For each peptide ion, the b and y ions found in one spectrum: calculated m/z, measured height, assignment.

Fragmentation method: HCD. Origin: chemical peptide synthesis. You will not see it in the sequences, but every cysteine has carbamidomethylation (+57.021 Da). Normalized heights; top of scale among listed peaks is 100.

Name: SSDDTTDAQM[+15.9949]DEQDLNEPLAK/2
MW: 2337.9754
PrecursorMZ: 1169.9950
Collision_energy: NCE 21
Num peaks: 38
147.113 10 y1
218.150 18 y2
290.098 1 b3
331.234 3 y3
405.125 4 b4
428.287 100 y4
506.173 12 b5
557.329 26 y5
607.221 9 b6
671.372 30 y6
722.247 21 b7
773.856 2 y13^2
784.456 16 y7
793.285 21 b8
809.375 1 y14^2
899.483 19 y8
917.412 11 y16^2
921.343 17 b9
967.936 10 y17^2
1025.449 4 y18^2
1027.542 14 y9
1068.379 10 b10
1082.963 5 y19^2
1126.479 1 y20^2
1156.584 12 y10
1183.406 8 b11
1271.611 20 y11
1312.448 8 b12
1418.647 23 y12
1440.507 6 b13
1546.705 17 y13
1555.534 5 b14
1617.742 12 y14
1668.618 5 b15
1732.769 8 y15
1782.661 3 b16
1833.817 2 y16
1911.703 8 b17

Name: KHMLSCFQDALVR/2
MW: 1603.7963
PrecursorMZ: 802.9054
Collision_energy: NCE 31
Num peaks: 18
175.119 34 y1
266.161 24 b2
397.202 18 b3
458.309 32 y4
510.286 11 b4
573.336 5 y5
597.318 5 b5
609.773 4 b10^2
701.394 4 y6
738.858 100 y12^2
848.462 10 y7
1008.493 18 y8
1095.525 54 y9
1147.502 8 b9
1208.609 64 y10
1331.624 5 b11
1339.650 93 y11
1476.709 10 y12

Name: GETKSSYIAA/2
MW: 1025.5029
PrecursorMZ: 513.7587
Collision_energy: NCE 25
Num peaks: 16
161.092 80 y2
187.071 8 b2
274.176 4 y3
288.119 2 b3
377.174 4 b7^2
416.214 3 b4
433.716 13 b8^2
437.239 1 y4
469.235 9 b9^2
503.246 2 b5
590.278 3 b6
739.398 2 y7
753.341 78 b7
840.446 8 y8
866.425 100 b8
937.463 9 b9

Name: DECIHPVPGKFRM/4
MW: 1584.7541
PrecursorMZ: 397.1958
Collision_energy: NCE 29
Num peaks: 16
150.058 20 y1
245.077 11 b2
291.165 5 y4^2
311.178 13 y8^3
356.864 36 y9^3
368.202 100 y6^2
394.559 24 y10^3
417.736 4 y7^2
447.902 41 y11^3
453.228 29 y3
466.263 41 y8^2
534.792 32 y9^2
581.323 7 y4
638.344 21 y5
735.397 64 y6
931.518 8 y8

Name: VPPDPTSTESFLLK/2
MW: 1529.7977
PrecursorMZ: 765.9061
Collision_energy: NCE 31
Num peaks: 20
147.113 5 y1
197.128 15 b2
260.197 3 y2
294.181 1 b3
373.281 1 y3
409.208 4 b4
520.349 1 y4
561.806 6 y10^2
607.381 2 y5
619.319 1 y11^2
667.846 5 y12^2
716.372 100 y13^2
736.424 1 y6
837.472 2 y7
924.504 2 y8
1025.551 1 y9
1122.604 18 y10
1237.631 2 y11
1271.615 1 b12
1334.684 26 y12

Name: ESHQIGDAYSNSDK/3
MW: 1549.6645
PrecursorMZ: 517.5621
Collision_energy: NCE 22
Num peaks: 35
147.113 2 y1
217.082 1 b2
232.111 1 y4^2
262.140 2 y2
275.627 6 y5^2
298.145 1 b5^2
326.656 2 b6^2
349.172 5 y3
354.141 1 b3
357.159 28 y6^2
384.170 13 b7^2
392.677 7 y7^2
419.688 16 b8^2
450.191 3 y8^2
463.215 15 y4
482.199 5 b4
501.220 6 b9^2
535.243 1 y10^2
544.736 2 b10^2
550.247 100 y5
595.283 6 b5
599.273 1 y11^2
601.757 1 b11^2
645.273 1 b12^2
652.305 5 b6
667.802 1 y12^2
702.787 1 b13^2
711.318 1 y13^2
713.310 51 y6
767.332 14 b7
784.347 14 y7
838.369 30 b8
899.374 8 y8
956.396 5 y9
1001.432 2 b9

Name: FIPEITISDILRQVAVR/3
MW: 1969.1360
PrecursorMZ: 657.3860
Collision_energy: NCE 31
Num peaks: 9
175.119 5 y1
261.160 6 b2
477.814 8 y8^2
578.844 9 y10^2
635.385 10 y11^2
685.909 35 y12^2
742.451 56 y13^2
806.973 27 y14^2
855.499 100 y15^2

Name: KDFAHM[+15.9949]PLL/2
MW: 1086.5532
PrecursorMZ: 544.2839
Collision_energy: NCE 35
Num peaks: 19
132.102 19 y1
244.129 16 b2
245.186 24 y2
300.150 42 b5^2
342.239 56 y3
373.668 100 b6^2
391.198 7 b3
422.195 23 b7^2
462.235 13 b4
478.737 23 b8^2
489.274 12 y4
599.294 58 b5
626.333 6 y5
697.370 3 y6
746.329 54 b6
843.382 2 b7
844.439 3 y7
956.466 3 b8
959.466 7 y8

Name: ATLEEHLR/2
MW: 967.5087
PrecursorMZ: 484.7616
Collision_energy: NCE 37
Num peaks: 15
173.092 20 b2
175.119 31 y1
277.656 2 y4^2
286.176 1 b3
288.203 15 y2
342.177 5 y5^2
398.719 15 y6^2
415.219 1 b4
425.262 35 y3
449.243 5 y7^2
554.305 55 y4
681.320 1 b6
683.347 100 y5
796.431 58 y6
897.479 6 y7

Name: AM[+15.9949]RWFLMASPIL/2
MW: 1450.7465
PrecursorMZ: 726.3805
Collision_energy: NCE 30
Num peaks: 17
132.102 20 y1
245.186 19 y2
342.239 100 y3
375.181 7 b3
411.210 7 b6^2
429.271 24 y4
476.730 12 b7^2
512.249 8 b8^2
555.765 10 b9^2
604.291 19 b10^2
660.833 8 b11^2
708.329 11 b5
821.413 28 b6
952.453 27 b7
1023.490 38 b8
1110.522 100 b9
1320.659 8 b11